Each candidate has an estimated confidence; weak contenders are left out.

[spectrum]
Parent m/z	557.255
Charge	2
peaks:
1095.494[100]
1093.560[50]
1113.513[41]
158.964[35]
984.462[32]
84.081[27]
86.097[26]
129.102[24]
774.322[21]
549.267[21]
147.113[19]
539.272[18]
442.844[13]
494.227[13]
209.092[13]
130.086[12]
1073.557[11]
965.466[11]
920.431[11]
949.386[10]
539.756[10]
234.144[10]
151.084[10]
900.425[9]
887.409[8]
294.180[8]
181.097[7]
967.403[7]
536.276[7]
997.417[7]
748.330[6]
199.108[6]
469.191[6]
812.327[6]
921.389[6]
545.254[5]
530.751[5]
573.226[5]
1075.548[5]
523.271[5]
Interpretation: EPINDTSTSK with a sodium ion in place of a proton (+21.982 Da) (unlocalised)
Reliability: high
Source protein: Signal peptidase I (NCAV_0292, A0A2K5APB7)
Measured neutral mass: 1112.495 Da
Marked peaks: 84.081 [immonium K-NH3]; 86.097 [immonium L/I]; 129.102 [y1-H2O]; 130.086 [y1-NH3]; 147.113 [y1]; 199.108 [a2]; 209.092 [b2-H2O]; 234.144 [y2]; 523.271 [y5]; 573.226 [b5-H2O]; 774.322 [y7]; 887.409 [y8]; 949.386 [b9-H2O]; 967.403 [b9]; 984.462 [y9]

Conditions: Source organism: Candidatus Nitrosocaldus cavascurensis. The sample: material: cell membrane fraction; medium: freshwater medium with 1 mM ammonium chloride and 1 mM pyruvate; setting: bioreactor batch culture at 68 °C, pH 7.0; extract: n-dodecyl-beta-D-maltoside solubilized membrane proteins, blue-native PAGE gel bands. The protease here was trypsin. Instrument = Q Exactive HF. Peaks come from MaxQuant's processed lists, in which most multiply charged fragments are given as 1+.